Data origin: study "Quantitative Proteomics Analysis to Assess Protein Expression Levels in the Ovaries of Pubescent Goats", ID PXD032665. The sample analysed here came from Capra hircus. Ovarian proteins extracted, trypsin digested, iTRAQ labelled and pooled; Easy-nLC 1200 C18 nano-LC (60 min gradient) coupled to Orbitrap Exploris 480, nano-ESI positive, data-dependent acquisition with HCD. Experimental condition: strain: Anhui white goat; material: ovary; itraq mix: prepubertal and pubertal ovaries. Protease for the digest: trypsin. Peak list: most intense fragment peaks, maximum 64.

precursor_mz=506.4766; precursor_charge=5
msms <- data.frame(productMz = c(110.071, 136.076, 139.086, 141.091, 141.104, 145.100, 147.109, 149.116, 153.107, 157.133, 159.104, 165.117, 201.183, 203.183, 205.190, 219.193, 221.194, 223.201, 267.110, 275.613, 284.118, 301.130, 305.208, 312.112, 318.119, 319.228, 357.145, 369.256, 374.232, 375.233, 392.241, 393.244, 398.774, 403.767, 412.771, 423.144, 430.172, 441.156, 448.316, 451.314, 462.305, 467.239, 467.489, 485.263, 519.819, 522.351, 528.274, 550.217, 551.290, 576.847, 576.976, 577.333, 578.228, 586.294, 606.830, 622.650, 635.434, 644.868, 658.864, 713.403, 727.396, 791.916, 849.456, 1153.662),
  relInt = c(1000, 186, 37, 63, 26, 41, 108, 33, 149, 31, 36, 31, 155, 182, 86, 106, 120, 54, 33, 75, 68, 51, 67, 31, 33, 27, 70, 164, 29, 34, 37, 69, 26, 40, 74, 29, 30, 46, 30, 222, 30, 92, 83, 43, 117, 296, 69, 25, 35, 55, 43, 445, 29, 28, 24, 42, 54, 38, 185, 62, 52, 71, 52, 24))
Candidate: [iTRAQ8plex]-K[iTRAQ8plex]SVDDYHEC[Propionamide]HLAK[iTRAQ8plex]
Probability: 90%
Other possibilities: none close
Formula: C90[13C]21H178N29[15N]3O32S | Theoretical neutral mass: 2527.3621 Da | Bond coverage: 12 of 12 | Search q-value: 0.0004 | Measured neutral mass: 2527.347 Da | Residues whose order the peaks leave open: none
Matched peaks:
immonium H: 110.07
b5 2+: 577.33
y2: 522.35
y1: 451.31
immonium Y: 136.08
b6 2+: 658.86
b1 2+: 369.26
b4 2+: 519.82
b2 2+: 412.77
b8 2+: 791.92
b8 3+: 528.27
whole tag: 305.21
y3: 635.43
b7 2+: 727.40
int. YH: 301.13
b7 3+: 485.26
b2-H2O 2+: 403.77
int. C[Propionamide]H: 312.11
b3 2+: 462.31
int. YHE: 430.17
b9 3+: 586.29
y7 2+: 606.83
b5: 1153.66